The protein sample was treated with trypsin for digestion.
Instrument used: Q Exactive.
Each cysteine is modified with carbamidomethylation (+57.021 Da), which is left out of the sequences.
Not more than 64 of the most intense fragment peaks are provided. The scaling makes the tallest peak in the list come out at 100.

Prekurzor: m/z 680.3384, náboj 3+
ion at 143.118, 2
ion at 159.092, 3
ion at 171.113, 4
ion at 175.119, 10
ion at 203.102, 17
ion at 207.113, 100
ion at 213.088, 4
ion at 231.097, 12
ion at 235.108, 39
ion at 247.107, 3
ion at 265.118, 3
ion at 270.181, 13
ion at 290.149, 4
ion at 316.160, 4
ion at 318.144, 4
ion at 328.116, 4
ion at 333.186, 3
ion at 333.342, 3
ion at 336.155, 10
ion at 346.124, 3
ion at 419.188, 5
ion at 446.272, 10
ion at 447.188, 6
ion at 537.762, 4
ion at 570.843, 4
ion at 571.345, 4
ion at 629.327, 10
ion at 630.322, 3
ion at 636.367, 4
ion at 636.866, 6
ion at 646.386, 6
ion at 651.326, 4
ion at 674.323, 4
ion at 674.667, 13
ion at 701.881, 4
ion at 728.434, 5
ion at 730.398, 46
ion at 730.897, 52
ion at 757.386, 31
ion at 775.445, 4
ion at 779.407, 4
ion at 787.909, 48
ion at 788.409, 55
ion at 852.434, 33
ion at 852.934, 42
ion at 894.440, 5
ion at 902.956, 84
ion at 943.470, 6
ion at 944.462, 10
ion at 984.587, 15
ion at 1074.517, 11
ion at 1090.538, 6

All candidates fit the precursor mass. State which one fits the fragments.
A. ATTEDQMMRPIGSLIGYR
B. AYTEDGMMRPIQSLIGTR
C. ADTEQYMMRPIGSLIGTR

AYTEDGMMRPIQSLIGTR, listed as B. b and y ions matched: 1 for A, 14 for B and 4 for C.

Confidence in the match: 99%
Peak assignments: [(143.12, "internal-IG-CO"), (171.11, "internal-IG"), (175.12, "y1"), (203.10, "internal-TE-CO"), (207.11, "a2"), (213.09, "internal-TE-H2O"), (231.10, "internal-TE"), (235.11, "b2"), (247.11, "internal-YT-H2O"), (265.12, "internal-YT"), (316.16, "y3-NH3"), (318.14, "b3-H2O"), (328.12, "internal-TED-H2O"), (333.19, "y3"), (336.16, "b3"), (346.12, "internal-TED"), (419.19, "internal-MMR"), (446.27, "y4"), (447.19, "b4-H2O"), (570.84, "y10++"), (571.35, "y10++ iso1"), (636.37, "y11++"), (636.87, "y11++ iso1"), (646.39, "y6"), (674.67, "precursor-NH3+++"), (701.88, "y12++"), (730.40, "y13++"), (730.90, "y13++ iso1"), (787.91, "y14++"), (788.41, "y14++ iso1"), (852.43, "y15++"), (852.93, "y15++ iso1"), (894.44, "y16-NH3++"), (902.96, "y16++"), (984.59, "y9")]